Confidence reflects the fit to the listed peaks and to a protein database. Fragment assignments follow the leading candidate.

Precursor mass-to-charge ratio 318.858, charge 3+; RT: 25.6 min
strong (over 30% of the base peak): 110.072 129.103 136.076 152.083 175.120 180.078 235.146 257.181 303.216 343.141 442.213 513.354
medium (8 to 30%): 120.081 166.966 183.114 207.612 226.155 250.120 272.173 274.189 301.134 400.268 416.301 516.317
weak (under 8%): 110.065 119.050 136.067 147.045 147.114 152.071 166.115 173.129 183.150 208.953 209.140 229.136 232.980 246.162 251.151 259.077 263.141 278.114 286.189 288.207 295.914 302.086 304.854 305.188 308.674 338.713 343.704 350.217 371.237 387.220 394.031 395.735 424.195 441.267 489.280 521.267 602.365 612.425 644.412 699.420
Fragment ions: 175.120 is y1, 303.216 is y2, 416.301 is y3, 513.354 is y4, 257.181 is y4²⁺, 612.425 is y5, 180.078 is b1, 343.141 is b2, 442.213 is b3, 286.189 is y2-NH3, 152.083 is a1, 235.146 is internal YV-CO, 263.141 is internal YV, 110.072 is immonium H, 136.076 is immonium Y
Peptide: [Acetyl]-HYVPIKR
ID confidence: 0.99
PTMs: acetylation on the N-terminus
Formula: C45H71N13O10
Theoretical neutral mass: 953.5447 Da
Explained intensity: 62%
Backbone bonds with an ion: 6 of 6
Protein: Protein O-glucosyltransferase 3 (POGLUT3, Q7Z4H8)
Residues whose order the peaks leave open: none

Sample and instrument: This one is from Homo sapiens. The sample was digested using trypsin. Peptide fragmentation: HCD.